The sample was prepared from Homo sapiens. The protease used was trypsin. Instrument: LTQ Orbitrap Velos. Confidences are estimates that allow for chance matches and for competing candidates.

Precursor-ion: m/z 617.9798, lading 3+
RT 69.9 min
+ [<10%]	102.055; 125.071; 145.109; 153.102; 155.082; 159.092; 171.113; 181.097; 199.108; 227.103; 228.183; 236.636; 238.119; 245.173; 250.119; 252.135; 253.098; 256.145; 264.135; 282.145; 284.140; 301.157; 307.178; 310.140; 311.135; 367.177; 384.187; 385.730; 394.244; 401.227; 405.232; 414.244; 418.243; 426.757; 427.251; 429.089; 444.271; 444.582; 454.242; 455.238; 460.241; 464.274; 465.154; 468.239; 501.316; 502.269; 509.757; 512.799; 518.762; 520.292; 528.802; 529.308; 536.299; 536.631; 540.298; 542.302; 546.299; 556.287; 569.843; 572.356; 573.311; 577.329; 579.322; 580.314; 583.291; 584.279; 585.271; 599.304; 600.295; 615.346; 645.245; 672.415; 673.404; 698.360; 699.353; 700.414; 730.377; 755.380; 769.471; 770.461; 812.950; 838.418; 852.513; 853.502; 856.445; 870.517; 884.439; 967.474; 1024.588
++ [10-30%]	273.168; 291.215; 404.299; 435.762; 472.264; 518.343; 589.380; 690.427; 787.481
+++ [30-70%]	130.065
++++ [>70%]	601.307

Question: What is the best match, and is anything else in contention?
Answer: (+144.10)-QQAEPWT(+79.97)PTANLK(+144.10) (very strong, 99%)

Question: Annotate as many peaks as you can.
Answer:
601.307 → b4
589.380 → y4
291.215 → y1
518.343 → y3
472.264 → b3
690.427 → y5
435.762 → y7-H3PO4++
787.481 → y6
273.168 → b1
404.299 → y2
573.311 → a4
401.227 → b2
394.244 → y6++
145.109 → cleaved tag
870.517 → y7-H3PO4
159.092 → imm W
698.360 → b5
284.140 → internal PW
181.097 → internal PT-H2O
171.113 → internal PT-CO
501.316 → y3-NH3
256.145 → internal PW-CO
199.108 → internal PT
584.279 → b4-NH3
465.154 → internal PWT(+79.97)
769.471 → y6-H2O
672.415 → y5-H2O
770.461 → y6-NH3
444.271 → a3
245.173 → a1
673.404 → y5-NH3
572.356 → y4-NH3
455.238 → b3-NH3
967.474 → b7-H3PO4
884.439 → b6
529.308 → y8-H3PO4++ isotope
528.802 → y8-H3PO4++
577.329 → y9-H3PO4++
856.445 → a6
583.291 → b4-H2O
102.055 → imm E
227.103 → internal EP
384.187 → internal PTAN
385.730 → y6-NH3++

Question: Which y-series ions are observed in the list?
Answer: y1, y2, y3, y4, y5 and y6.

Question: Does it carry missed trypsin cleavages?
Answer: Missed sites: 0.

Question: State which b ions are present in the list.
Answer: b1, b2, b3, b4, b5 and b6.